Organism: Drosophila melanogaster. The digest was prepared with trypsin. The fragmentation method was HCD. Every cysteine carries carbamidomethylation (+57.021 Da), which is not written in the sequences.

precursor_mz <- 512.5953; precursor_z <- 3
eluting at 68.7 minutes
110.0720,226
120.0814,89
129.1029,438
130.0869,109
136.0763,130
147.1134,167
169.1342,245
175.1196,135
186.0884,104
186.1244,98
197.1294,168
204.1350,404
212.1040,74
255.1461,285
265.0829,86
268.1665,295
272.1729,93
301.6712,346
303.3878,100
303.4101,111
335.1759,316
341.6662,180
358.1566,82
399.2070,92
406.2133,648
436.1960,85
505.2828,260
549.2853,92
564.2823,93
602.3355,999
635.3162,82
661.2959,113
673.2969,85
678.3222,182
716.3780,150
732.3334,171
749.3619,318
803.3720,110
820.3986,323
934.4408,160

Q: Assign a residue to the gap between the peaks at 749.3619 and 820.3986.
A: The step is 71.0367; alanine (A) has residue mass 71.0371 and matches it.

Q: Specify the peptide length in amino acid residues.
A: Its length is 15 residues.

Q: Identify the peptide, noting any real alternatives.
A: NPSHLEAANPVAMGK (confidence 99%)

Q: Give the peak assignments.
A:
  110.0720 imm(H)
  129.1029 y1-H2O
  130.0869 y1-NH3
  147.1134 y1
  169.1342 int PV-CO
  186.0884 int AN
  186.1244 y2-H2O
  197.1294 int PV
  204.1350 y2
  212.1040 b2
  268.1665 int PVA
  301.6712 y6++
  335.1759 y3
  399.2070 int PVAM
  406.2133 y4
  436.1960 b4
  505.2828 y5
  549.2853 b5
  564.2823 int PSHLE
  602.3355 y6
  635.3162 int PSHLEA
  661.2959 b6-NH3
  678.3222 b6
  716.3780 y7
  732.3334 b7-NH3
  749.3619 b7
  803.3720 b8-NH3
  820.3986 b8
  934.4408 b9

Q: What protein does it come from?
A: Probable 2-oxoadipate dehydrogenase complex component E1 homolog (Oadh, Q9VA02), residues 287 to 301.